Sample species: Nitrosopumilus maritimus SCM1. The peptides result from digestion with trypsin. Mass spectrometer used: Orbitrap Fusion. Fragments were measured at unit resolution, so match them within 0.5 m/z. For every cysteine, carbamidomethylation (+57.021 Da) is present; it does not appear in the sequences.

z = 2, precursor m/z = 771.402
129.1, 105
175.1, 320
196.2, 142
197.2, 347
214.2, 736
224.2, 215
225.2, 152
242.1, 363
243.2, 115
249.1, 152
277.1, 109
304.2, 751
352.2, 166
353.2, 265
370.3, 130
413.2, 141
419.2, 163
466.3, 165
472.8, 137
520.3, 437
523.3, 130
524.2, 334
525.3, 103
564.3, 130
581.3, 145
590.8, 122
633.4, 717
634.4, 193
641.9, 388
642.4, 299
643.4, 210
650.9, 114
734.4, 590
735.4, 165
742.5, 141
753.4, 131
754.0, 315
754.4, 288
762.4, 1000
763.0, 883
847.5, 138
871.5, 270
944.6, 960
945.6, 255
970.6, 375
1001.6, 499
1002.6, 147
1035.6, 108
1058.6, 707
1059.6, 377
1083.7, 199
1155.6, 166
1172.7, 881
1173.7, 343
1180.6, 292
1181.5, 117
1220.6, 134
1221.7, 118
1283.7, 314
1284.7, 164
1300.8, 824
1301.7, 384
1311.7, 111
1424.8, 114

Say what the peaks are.
y1+	175.1
y2+	304.2
y3+	419.2
y4+	520.3
y5+	633.4
y6+	734.4
y7+	847.5
y8+	944.6
y8++	472.8
y9+	1001.6
y10+	1058.6
y11+	1172.7
y12+	1300.8
y12++	650.9
b2+	242.1
b3+	370.3
y11-NH3+	1155.6
b2-H2O+	224.2
b3-H2O+	352.2
b3-NH3+	353.2
b4-H2O+	466.3
b5-H2O+	523.3
b5-NH3+	524.2
b6-NH3+	581.3
b12-H2O+	1220.6
a2+	214.2
precursor-H2O++	762.4
b5-NH3+ M+1	525.3
y5+ M+1	634.4
y6+ M+1	735.4
y8+ M+1	945.6
y9+ M+1	1002.6
y10+ M+1	1059.6
y11+ M+1	1173.7
y12+ M+1	1301.7

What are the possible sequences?
QIQNGGPLTLTDER - 99%

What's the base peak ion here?
Peak m/z 762.4 -> precursor-H2O++: the whole peptide after loss of water.

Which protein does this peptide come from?
Polysaccharide biosynthesis protein CapD (Nmar_0117, A9A156), residues 184 to 197.

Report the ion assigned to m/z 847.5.
At m/z 847.5: y7+, corresponding to the last 7 residues (LTLTDER), charge 1+.

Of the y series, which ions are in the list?
y1, y2, y3, y4, y5, y6, y7, y8, y9, y10, y11 and y12.